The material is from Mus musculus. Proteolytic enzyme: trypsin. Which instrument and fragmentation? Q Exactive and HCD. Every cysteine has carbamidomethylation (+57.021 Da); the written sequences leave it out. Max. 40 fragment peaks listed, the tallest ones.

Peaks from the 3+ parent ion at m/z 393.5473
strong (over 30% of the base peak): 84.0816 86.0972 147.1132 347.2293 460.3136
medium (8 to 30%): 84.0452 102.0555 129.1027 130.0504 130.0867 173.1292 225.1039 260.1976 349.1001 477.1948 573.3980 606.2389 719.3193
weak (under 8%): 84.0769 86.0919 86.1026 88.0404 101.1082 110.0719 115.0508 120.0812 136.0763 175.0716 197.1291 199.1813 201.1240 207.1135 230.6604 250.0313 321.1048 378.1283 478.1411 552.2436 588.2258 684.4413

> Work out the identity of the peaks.
* 147.11 = y1 +K
* 260.20 = y2 +L
* 347.23 = y3 +S
* 460.31 = y4 +I
* 230.66 = y4^2
* 573.40 = y5 +I
* 378.13 = b3 +DFD
* 606.24 = b5 +LD
* 719.32 = b6 +I
* 129.10 = y1-H2O
* 130.09 = y1-NH3
* 588.23 = b5-H2O
* 88.04 = a1
* 173.13 = internal IS-CO
* 201.12 = internal IS
* 84.08 = K-NH3 immonium
* 86.10 = L/I immonium
* 101.11 = K immonium
* 120.08 = F immonium

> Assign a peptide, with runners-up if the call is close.
DFDLDIISLK (high)